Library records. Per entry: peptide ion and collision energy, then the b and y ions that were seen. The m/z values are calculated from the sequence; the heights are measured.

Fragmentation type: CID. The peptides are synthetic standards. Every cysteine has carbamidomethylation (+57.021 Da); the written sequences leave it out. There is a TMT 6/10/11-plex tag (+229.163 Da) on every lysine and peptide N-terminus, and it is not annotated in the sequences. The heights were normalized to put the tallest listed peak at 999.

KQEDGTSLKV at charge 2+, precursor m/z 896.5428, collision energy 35
475.344 110 y2
559.316 40 b6^2
587.428 130 b1
588.428 100 y3
602.832 20 b7^2
659.374 20 b8^2
675.460 80 y4
715.487 70 b2
776.508 20 y5
833.529 979 y6
838.003 749 b9^2
844.529 160 b3
948.556 110 y7
959.556 999 b4
1016.578 20 b5
1077.599 50 y8
1117.625 30 b6
1204.657 30 b7
1205.657 110 y9
1317.741 70 b8

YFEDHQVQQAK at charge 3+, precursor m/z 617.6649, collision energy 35
352.219 20 y4^2
376.276 240 y1
393.234 20 b1
447.313 450 y2
461.219 160 b5^2
465.782 40 y6^2
525.248 999 b6^2
534.312 140 y7^2
540.302 10 b2
575.371 739 y3
591.825 140 y8^2
638.812 270 b8^2
669.345 140 b3
703.430 739 y4
729.881 40 y10^2
784.371 180 b4
802.498 360 y5
921.430 240 b5
930.557 40 y6
1049.489 30 b6
1148.557 30 b7

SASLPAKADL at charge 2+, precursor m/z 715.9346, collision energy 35
317.202 40 b1
388.239 60 b2
422.260 10 y6^2
475.271 170 b3
557.355 120 b7^2
557.837 90 y9^2
588.355 230 b4
592.874 220 b8^2
650.387 999 b9^2
675.424 40 y4
685.408 30 b5
746.461 20 y5
756.445 20 b6
843.514 430 y6
956.598 60 y7
1043.630 70 y8
1114.667 40 y9

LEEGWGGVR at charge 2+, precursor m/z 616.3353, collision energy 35
175.119 50 y1
274.187 20 y2
316.169 10 y6^2
331.209 40 y3
343.254 300 b1
388.230 100 y4
445.212 20 y8^2
472.297 769 b2
574.310 120 y5
601.339 799 b3
631.331 999 y6
658.361 230 b4
760.374 619 y7
844.440 430 b5
889.416 569 y8
901.462 280 b6
958.483 679 b7
1057.552 440 b8

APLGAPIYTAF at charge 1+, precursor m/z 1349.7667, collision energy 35
398.260 10 b2
501.234 20 y4
511.344 140 b3
568.366 300 b4
639.403 949 b5
711.371 220 y6
736.456 80 b6
782.408 40 y7
839.430 40 y8
849.540 500 b7
1012.603 729 b8
1049.567 999 y10
1113.651 659 b9
1184.688 939 b10